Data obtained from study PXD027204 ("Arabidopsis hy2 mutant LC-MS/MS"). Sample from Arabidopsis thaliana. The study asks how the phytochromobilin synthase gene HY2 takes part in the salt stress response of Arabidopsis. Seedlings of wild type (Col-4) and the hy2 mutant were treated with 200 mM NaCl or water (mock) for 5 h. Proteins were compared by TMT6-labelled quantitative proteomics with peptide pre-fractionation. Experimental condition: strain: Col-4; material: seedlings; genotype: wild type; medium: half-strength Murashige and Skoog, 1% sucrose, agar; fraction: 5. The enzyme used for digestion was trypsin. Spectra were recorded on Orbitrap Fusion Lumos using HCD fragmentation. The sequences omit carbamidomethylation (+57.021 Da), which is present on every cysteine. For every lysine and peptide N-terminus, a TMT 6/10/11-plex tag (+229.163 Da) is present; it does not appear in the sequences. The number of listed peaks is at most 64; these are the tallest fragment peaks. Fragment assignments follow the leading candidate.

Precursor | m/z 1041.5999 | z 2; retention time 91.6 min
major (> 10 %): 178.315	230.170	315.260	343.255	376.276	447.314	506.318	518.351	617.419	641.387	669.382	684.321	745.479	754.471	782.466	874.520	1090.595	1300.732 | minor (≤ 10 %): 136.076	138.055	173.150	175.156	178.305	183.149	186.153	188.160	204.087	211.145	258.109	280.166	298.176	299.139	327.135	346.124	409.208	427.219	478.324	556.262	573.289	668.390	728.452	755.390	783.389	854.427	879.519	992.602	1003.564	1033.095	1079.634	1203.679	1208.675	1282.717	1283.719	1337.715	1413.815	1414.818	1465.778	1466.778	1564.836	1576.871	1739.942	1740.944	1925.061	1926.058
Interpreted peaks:
376.276: y1 +K
447.314: y2 +A
518.351: y3 +A
617.419: y4 +V
745.479: y5 +Q
874.520: y6 +E
1003.564: y7 +E
1090.595: y8 +S
1203.679: y9 +L
1300.732: y10 +P
1413.815: y11 +L
1576.871: y12 +Y
1739.942: y13 +Y
343.255: b1 +I
506.318: b2 +Y
669.382: b3 +Y
782.466: b4 +L
879.519: b5 +P
992.602: b6 +L
1079.634: b7 +S
1208.675: b8 +E
1337.715: b9 +E
1465.778: b10 +Q
1564.836: b11 +V
728.452: y5-NH3
1282.717: y10-H2O
315.260: a1
478.324: a2
641.387: a3
754.471: a4
183.149: LP-CO internal
211.145: LP internal
258.109: EQ internal
280.166: PLS-H2O internal
298.176: PLS internal
299.139: YY-CO internal
327.135: YY internal
346.124: SEE internal
427.219: PLSE internal
556.262: PLSEE internal
684.321: PLSEEQ internal
136.076: Imm-Y
230.170: whole tag
1283.719: y10-H2O iso1
1414.818: y11 iso1
1466.778: b10 iso1
1740.944: y13 iso1
Possible sequences: {"IYYLPLSEEQVAAK": "99%"}
Elemental formula: C92[13C]8H158N18[15N]2O27; Mass error: +1.8 ppm; Intensity explained: 91%; Neutral mass: 2081.185 Da; Order not shown by the fragments: none